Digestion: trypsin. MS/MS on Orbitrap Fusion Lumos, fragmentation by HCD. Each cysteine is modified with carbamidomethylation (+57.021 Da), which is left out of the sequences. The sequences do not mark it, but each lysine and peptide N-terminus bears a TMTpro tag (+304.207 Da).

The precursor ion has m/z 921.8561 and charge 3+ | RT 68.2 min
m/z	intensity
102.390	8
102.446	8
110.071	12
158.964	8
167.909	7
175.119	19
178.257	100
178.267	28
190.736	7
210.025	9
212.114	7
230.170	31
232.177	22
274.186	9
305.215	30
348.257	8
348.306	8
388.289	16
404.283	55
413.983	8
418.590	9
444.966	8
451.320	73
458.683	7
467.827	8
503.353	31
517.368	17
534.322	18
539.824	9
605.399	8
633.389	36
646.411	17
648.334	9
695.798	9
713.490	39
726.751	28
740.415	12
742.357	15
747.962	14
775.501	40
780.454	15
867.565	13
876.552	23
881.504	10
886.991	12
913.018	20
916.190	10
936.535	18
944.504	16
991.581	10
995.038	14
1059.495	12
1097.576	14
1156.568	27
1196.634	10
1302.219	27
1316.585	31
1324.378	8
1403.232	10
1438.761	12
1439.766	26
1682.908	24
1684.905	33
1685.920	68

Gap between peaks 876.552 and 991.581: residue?
The gap equals 115.029 and corresponds to aspartate (D), which has a residue mass of 115.027.

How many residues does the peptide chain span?
It has 17 residues.

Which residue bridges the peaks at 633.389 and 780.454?
The step is 147.065; phenylalanine (F) has residue mass 147.068 and matches it.

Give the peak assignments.
451.320 [y1 +K] | 775.501 [y4 +PNI] | 876.552 [y5 +T] | 991.581 [y6 +D] | 747.962 [y8^2 +AK] | 534.322 [b3 +GTA] | 633.389 [b4 +V] | 780.454 [b5 +F] | 881.504 [b6 +T] | 1156.568 [b8 +CD] | 886.991 [b11^2 +IAK] | 944.504 [b12^2 +D] | 995.038 [b13^2 +T] | 605.399 [a4] | 916.190 [precursor-NH3^3] | 305.215 [cleaved tag]

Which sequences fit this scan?
- GTAVFTCDIAKDTPNIK: 99%